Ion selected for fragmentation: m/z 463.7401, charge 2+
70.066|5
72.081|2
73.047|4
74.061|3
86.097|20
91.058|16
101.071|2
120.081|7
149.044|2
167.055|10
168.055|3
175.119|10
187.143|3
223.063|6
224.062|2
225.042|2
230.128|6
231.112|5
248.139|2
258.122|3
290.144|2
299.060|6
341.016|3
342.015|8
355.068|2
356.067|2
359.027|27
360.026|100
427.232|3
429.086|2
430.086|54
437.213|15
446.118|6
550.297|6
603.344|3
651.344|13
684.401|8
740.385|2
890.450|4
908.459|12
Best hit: QFTIFDR (confidence 99%)
Modifications: none
Formula: C43H63N11O12
Monoisotopic mass: 925.4658 Da
Backbone bonds with an ion: 5 of 6
Organism: Pseudomonas aeruginosa
Precursor neutral mass: 925.466 Da
Order not shown by the fragments: Q1-F2
Explained peaks:
y1: 175.119
y2: 290.144
y3: 437.213
y4: 550.297
y5: 651.344
b2-H2O: 258.122
a1: 101.071
a2: 248.139
immonium T: 74.061
immonium L/I: 86.097
immonium F: 120.081

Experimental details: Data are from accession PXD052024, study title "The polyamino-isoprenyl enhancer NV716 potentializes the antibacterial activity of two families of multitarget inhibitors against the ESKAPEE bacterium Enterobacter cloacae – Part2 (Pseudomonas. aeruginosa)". Sample origin: Pseudomonas aeruginosa BWHPSA046. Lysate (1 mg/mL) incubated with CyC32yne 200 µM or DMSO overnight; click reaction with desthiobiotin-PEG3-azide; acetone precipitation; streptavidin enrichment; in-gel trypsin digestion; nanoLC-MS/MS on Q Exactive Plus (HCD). Experimental condition: strain: PAO1; material: total cell lysate; extract: streptavidin enrichment of desthiobiotin-clicked proteins. Proteins were cut into peptides with trypsin. Data acquired on Q Exactive Plus. Peaks come from MaxQuant's processed lists, in which most multiply charged fragments are given as 1+.